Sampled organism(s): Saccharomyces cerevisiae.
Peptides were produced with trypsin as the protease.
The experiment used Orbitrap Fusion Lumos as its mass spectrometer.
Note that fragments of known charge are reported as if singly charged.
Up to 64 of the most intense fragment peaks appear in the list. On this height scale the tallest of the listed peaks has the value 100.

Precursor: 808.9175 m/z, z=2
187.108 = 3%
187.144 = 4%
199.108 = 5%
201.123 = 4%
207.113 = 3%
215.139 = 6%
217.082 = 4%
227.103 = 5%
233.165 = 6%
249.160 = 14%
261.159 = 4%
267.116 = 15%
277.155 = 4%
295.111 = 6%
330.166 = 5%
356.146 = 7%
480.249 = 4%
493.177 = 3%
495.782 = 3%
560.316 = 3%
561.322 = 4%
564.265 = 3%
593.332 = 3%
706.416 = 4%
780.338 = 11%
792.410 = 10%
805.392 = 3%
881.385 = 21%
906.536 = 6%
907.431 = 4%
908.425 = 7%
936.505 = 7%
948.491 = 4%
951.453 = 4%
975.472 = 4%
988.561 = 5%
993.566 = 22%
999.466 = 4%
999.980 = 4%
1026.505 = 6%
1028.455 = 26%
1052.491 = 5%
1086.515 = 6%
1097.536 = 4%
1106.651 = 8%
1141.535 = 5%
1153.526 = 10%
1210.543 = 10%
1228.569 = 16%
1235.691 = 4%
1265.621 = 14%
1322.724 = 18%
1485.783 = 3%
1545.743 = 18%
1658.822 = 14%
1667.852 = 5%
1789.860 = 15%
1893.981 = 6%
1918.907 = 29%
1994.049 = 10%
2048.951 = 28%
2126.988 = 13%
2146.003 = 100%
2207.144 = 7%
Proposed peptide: MYSEISSLLLTMTK, almost certain, 99%
Modifications: none | Elemental formula: C71H121N15O23S2 | Intensity explained: 16% | Bond coverage: 9 of 13 | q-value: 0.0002 | Protein: RHO GTPase-activating protein RGD1 (RGD1, P38339) | Order not shown by the fragments: S7-L8, T11-K14
Annotation: a(2) 267.116 | b(2) 295.111 | y(4) 480.249 | b(4)-H2O 493.177 | y(5) 593.332 | y(6) 706.416 | y(8) 906.536 | y(9) 993.566 | y(10) 1106.651 | y(11) 1235.691 | y(12) 1322.724 | y(13) 1485.783